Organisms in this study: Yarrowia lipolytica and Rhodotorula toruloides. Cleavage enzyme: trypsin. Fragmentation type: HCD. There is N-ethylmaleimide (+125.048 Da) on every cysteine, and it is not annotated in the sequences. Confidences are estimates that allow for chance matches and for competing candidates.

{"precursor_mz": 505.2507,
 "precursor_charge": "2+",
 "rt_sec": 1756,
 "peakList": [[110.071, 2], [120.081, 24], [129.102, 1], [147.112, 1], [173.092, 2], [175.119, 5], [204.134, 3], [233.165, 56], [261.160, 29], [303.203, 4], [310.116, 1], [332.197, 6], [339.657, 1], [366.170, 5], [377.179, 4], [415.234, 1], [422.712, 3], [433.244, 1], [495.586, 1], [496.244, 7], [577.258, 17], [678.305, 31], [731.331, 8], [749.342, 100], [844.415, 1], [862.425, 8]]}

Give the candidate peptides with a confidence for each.
FLATAESDR
Posterior probability: 99%
Competing matches: -

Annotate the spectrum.
y7 at 749.342; a2 at 233.165; y6 at 678.305; b2 at 261.160; Imm-F at 120.081; y5 at 577.258; y7-H2O at 731.331; y8 at 862.425; prec-H2O++ at 496.244; b3 at 332.197; y7-H2O++ at 366.170; y1 at 175.119; y3 at 377.179; y8-H2O++ at 422.712; internal AT at 173.092; b4 at 433.244; b4-H2O at 415.234; y8-H2O at 844.415; y6++ at 339.657

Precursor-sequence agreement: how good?
Computed m/z 505.2511, giving -0.8 ppm error.